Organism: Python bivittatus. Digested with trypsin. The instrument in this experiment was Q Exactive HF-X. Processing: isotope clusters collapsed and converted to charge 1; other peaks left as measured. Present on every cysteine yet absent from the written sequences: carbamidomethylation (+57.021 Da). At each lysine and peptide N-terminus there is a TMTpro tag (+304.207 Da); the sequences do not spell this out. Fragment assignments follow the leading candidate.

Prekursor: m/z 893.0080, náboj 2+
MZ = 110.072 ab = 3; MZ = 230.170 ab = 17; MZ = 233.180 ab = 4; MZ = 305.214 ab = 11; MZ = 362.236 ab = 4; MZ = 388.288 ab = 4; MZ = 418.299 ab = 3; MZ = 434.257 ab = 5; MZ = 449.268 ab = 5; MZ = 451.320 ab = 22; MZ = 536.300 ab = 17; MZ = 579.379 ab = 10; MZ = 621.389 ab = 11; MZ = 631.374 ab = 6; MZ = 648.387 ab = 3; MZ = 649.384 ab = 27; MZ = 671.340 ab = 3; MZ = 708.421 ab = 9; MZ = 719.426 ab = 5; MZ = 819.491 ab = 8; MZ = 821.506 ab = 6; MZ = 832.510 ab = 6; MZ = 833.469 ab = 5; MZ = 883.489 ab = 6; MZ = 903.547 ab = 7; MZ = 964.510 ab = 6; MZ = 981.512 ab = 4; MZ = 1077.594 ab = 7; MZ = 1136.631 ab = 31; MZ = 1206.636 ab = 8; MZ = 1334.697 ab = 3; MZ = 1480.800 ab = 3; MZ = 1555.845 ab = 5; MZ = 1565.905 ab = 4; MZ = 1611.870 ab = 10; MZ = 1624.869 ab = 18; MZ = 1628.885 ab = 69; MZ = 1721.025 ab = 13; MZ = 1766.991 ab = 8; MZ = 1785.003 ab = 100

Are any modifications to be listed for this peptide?
Nope.

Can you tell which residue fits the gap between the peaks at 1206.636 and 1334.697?
Measured gap 128.061 versus residue mass 128.059: a match to glutamine (Q).

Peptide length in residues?
11 residues.

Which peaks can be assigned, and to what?
whole tag 305.21
b1 362.24
b2 449.27
y1 451.32
b3 536.30
y2 579.38
a4 621.39
b4-H2O 631.37
b4 649.38
y3 708.42
y4 821.51
b6 833.47
b7 964.51
b8 1077.59
y7 1136.63
b9 1206.64
b10 1334.70
parent 1785.00

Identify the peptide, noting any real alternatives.
GSSLPSMLEQK
Estimated confidence: 0.99

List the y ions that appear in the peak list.
y1, y2, y3, y4 and y7.